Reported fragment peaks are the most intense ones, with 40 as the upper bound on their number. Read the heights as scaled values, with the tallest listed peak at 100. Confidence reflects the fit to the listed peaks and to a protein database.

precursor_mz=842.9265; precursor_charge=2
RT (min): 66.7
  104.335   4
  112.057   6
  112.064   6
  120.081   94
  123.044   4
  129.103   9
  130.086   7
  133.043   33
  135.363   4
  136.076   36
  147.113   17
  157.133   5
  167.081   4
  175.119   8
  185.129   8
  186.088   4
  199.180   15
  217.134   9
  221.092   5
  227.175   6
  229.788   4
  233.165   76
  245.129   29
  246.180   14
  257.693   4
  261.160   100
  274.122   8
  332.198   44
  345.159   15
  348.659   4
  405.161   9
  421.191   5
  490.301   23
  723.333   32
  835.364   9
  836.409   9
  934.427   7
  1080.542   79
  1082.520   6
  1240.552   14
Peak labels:
y1 +K	147.113
y2 +V	246.180
y7	723.333
y8 +I	836.409
y10 +PF	1080.542
y11 +C(+57.02)	1240.552
b2 +FL	261.160
b3 +A	332.198
y1-H2O	129.103
y1-NH3	130.086
a2	233.165
internal LA-CO	157.133
internal LA	185.129
internal PF-CO	217.134
internal PF	245.129
internal LC(+57.02)	274.122
internal ALC(+57.02)	345.159
internal C(+57.02)PF	405.161
imm(F)	120.081
imm(C(cam))	133.043
Likeliest peptide: FLALC(+57.02)PFIGMSSDVK, 99%
Formula: C77H121N17O21S2 | Mass error: +1.2 ppm | Explained intensity: 79% | Backbone bonds with an ion: 8 of 14

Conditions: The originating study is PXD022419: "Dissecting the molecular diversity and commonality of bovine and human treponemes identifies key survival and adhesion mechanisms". Experimental condition: organism: Treponema pedis; material: cell pellet. Digestion: trypsin. Instrument for these spectra: Q Exactive.